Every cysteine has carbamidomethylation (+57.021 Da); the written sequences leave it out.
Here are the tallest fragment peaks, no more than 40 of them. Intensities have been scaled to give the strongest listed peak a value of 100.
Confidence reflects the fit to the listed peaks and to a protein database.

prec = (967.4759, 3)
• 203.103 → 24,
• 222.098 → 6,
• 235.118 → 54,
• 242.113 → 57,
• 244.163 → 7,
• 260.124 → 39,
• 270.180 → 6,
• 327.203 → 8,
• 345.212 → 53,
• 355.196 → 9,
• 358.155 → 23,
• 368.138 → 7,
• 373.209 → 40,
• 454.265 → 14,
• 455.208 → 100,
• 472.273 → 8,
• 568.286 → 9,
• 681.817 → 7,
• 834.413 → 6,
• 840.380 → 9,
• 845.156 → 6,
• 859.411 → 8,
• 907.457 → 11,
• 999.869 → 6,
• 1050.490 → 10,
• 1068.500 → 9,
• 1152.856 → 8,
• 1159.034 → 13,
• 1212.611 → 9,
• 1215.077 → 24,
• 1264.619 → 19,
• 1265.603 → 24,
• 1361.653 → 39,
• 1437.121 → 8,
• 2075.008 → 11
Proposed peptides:
#1 TTGIVLDSGDGVSHTVPIYEGYALPHAM 90%
Modified residues: none
Error: -0.1 ppm
Matched intensity: 74%
Bond coverage: 9 of 27
Neutral mass: 2899.406 Da
Peptide ends: one end was not made by the enzyme
Interpreted peaks: 455.208 -> y4+ | 242.113 -> b3-H2O+ | 235.118 -> PH internal | 345.212 -> a4+ | 373.209 -> b4+ | 260.124 -> b3+ | 1361.653 -> y12+ | 203.103 -> b2+ | 1215.077 -> y23++ | 358.155 -> y3+ | 454.265 -> b5-H2O+ | 355.196 -> b4-H2O+ | 568.286 -> y5+ | 472.273 -> b5+ | 859.411 -> y8+ | 270.180 -> GIV internal

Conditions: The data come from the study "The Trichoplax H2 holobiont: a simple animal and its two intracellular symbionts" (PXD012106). The sample is from Trichoplax sp. H2. Sample conditions: material: whole animals. Proteins were cut into peptides with trypsin. MS/MS on Q Exactive, fragmentation by HCD.